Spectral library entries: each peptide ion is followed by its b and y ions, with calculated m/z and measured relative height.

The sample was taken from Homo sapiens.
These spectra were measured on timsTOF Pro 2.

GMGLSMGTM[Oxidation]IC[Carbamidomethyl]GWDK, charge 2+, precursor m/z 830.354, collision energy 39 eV
- m/z 246.09; rel 1000; assignment b3
- m/z 262.14; rel 118; assignment y2
- m/z 446.21; rel 553; assignment b5
- m/z 505.24; rel 118; assignment y4
- m/z 577.25; rel 670; assignment b6
- m/z 665.27; rel 282; assignment y5
- m/z 778.36; rel 141; assignment y6
- m/z 1026.44; rel 129; assignment y8
- m/z 1083.46; rel 282; assignment y9
- m/z 1301.53; rel 141; assignment y11
- m/z 1471.64; rel 471; assignment y13

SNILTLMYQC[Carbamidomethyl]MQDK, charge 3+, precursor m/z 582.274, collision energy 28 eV
- m/z 262.14; rel 346; assignment y2
- m/z 315.17; rel 333; assignment b3
- m/z 341.14; rel 543; assignment y5++
- m/z 390.20; rel 136; assignment y3
- m/z 405.17; rel 543; assignment y6++
- m/z 428.25; rel 580; assignment b4
- m/z 486.70; rel 815; assignment y7++
- m/z 521.24; rel 1000; assignment y4
- m/z 529.30; rel 296; assignment b5
- m/z 552.22; rel 617; assignment y8++
- m/z 642.38; rel 161; assignment b6
- m/z 681.27; rel 654; assignment y5
- m/z 773.42; rel 296; assignment b7
- m/z 809.33; rel 136; assignment y6
- m/z 972.39; rel 889; assignment y7
- m/z 1103.43; rel 161; assignment y8

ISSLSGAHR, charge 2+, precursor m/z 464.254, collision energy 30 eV
- m/z 440.24; rel 392; assignment y4
- m/z 527.27; rel 235; assignment y5
- m/z 616.33; rel 618; assignment b7
- m/z 640.35; rel 265; assignment y6
- m/z 727.38; rel 1000; assignment y7
- m/z 814.42; rel 902; assignment y8

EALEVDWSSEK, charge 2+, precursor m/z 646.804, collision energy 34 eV
- m/z 201.09; rel 433; assignment b2
- m/z 276.16; rel 61; assignment y2
- m/z 314.17; rel 161; assignment b3
- m/z 363.19; rel 61; assignment y3
- m/z 443.21; rel 361; assignment b4
- m/z 450.22; rel 122; assignment y4
- m/z 636.30; rel 772; assignment y5
- m/z 751.33; rel 811; assignment y6
- m/z 850.39; rel 1000; assignment y7
- m/z 979.44; rel 300; assignment y8
- m/z 1092.52; rel 500; assignment y9

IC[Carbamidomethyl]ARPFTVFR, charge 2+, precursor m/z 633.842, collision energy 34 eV
- m/z 274.12; rel 595; assignment b2
- m/z 345.16; rel 405; assignment b3
- m/z 501.26; rel 1000; assignment b4
- m/z 522.30; rel 620; assignment y4
- m/z 669.37; rel 570; assignment y5
- m/z 745.38; rel 127; assignment b6
- m/z 766.42; rel 759; assignment y6
- m/z 846.43; rel 734; assignment b7
- m/z 945.50; rel 304; assignment b8
- m/z 1092.57; rel 481; assignment b9

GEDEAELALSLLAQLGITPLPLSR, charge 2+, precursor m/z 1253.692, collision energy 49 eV
- m/z 682.42; rel 353; assignment y6
- m/z 783.47; rel 1000; assignment y7
- m/z 928.43; rel 294; assignment b9
- m/z 953.58; rel 676; assignment y9
- m/z 1194.72; rel 676; assignment y11
- m/z 1578.96; rel 618; assignment y15

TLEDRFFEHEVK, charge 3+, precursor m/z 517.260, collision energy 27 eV
- m/z 246.18; rel 71; assignment y2
- m/z 256.64; rel 375; assignment y4++
- m/z 375.22; rel 60; assignment y3
- m/z 468.23; rel 337; assignment y7++
- m/z 512.28; rel 402; assignment y4
- m/z 546.29; rel 386; assignment y8++
- m/z 588.28; rel 163; assignment b9++
- m/z 603.80; rel 261; assignment y9++
- m/z 641.33; rel 234; assignment y5
- m/z 652.80; rel 212; assignment b10++
- m/z 668.32; rel 1000; assignment y10++
- m/z 724.86; rel 163; assignment y11++
- m/z 762.38; rel 125; assignment b6
- m/z 788.39; rel 141; assignment y6
- m/z 935.46; rel 120; assignment y7